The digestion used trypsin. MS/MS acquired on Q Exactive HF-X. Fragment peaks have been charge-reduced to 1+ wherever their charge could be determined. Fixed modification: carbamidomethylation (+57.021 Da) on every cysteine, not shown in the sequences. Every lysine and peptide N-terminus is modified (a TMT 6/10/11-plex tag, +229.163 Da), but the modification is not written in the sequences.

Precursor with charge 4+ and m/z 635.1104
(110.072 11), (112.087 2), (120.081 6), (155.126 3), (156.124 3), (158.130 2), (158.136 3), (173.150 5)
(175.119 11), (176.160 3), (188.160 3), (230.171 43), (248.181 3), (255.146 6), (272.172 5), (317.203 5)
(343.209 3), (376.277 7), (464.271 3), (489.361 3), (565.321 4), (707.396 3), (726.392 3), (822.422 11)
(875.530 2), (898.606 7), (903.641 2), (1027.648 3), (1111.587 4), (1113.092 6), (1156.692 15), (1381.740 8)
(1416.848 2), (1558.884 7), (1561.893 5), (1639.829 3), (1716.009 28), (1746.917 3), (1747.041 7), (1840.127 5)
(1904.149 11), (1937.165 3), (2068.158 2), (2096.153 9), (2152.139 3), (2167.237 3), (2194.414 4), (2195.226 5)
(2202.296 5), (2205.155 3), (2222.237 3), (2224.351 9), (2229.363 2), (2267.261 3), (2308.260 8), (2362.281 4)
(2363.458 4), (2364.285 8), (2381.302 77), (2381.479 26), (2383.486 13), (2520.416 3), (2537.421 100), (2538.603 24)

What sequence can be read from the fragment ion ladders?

The precursor, m/z 635.1104 with charge state 4+, has neutral mass 2536.412 Da.

y series, read from the C-terminus, beginning at water plus a proton (19.018):
y1 175.119: +156.101 = R
y2 272.172: +97.053 = P
y3 343.209: +71.037 = A
y? 898.606: +555.397 = a gap, left open
y? 1027.648: +129.042 = E
y? 1156.692: +129.044 = E
y? 1716.009: +559.317 = a gap, left open
Subtracting the last y ion from MH+: 821.41 = a gap, left open

In the b series, reading runs from the N-terminus and begins at a proton (1.007):
b1 317.203: +316.196 = S with the terminal +229.16
b2 464.271: +147.068 = F
b3 565.321: +101.050 = T
b5 707.396: +142.075 = tentatively A + A
b6 822.422: +115.026 = D
b? 1381.740: +559.318 = a gap, left open
b? 1639.829: +258.089 = tentatively E + E
b? 2096.153: +456.324 = a gap consistent with K(+229.16) + V
b? 2195.226: +99.073 = V
MH+ - H2O - last b ion: 324.18 = a gap, left open

Sequence with mass gaps: SFT<gap 142.075>D<gap 559.318>EE<gap 456.324>VAPR.

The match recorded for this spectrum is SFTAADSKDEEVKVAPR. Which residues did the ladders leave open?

142.075 Da is AA, whose residues add up to 142.074.
559.318 Da is SK(+229.16)D, whose residues add up to 559.317.
456.324 Da is VK(+229.16), whose residues add up to 456.326.
The whole peptide comes to 2536.411 Da, against 2536.412 measured.

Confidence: 0.99
Annotation: 2537.421 [p] | 230.171 [tag ion] | 1716.009 [y11] | 1156.692 [y8] | 175.119 [y1] | 822.422 [b6] | 2096.153 [b13] | 1381.740 [b9] | 898.606 [y6] | 120.081 [imm F] | 255.146 [y2-NH3] | 2195.226 [b14] | 272.172 [y2] | 317.203 [b1] | 565.321 [b3] | 343.209 [y3] | 707.396 [b5] | 1027.648 [y7] | 2167.237 [a14] | 464.271 [b2] | 1639.829 [b11] | 2068.158 [a13] | 112.087 [imm R-NH3]